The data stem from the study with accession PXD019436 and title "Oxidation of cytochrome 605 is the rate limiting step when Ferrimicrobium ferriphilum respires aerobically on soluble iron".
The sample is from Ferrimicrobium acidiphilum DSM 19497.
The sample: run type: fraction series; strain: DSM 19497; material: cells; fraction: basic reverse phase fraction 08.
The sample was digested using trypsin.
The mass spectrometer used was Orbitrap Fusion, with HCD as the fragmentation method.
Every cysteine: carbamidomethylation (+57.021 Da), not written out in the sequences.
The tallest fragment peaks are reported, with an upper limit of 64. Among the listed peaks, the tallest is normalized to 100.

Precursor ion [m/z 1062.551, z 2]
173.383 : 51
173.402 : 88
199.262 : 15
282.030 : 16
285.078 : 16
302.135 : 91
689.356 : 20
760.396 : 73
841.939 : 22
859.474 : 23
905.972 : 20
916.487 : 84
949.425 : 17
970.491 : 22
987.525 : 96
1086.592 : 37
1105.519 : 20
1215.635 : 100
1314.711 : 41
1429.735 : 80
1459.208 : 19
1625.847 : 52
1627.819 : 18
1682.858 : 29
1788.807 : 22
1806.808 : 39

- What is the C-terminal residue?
  Residue: arginine (R).

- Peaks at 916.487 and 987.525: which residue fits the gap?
  Difference 71.038, in line with alanine (A) (residue mass 71.037).

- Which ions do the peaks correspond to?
  689.356 (y7); 760.396 (y8 +A); 859.474 (y9 +V); 916.487 (y10 +G); 987.525 (y11 +A); 1086.592 (y12 +V); 1215.635 (y13 +E); 1314.711 (y14 +V); 1429.735 (y15 +D); 1625.847 (y17 +PV); 1682.858 (y18 +G); 841.939 (y18^2+); 905.972 (y20^2+ +AG); 970.491 (y21^2+ +E)

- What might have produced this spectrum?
  AIEAGGPVDVEVAGVAADSLGAR (prob. 99%)

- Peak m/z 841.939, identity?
  mz=841.939; ion=y18^2+; description=the last 18 residues (GPVDVEVAGVAADSLGAR), charge 2+

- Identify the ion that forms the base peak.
  The m/z 1215.635 peak is y13, meaning the last 13 residues (EVAGVAADSLGAR), charge 1+.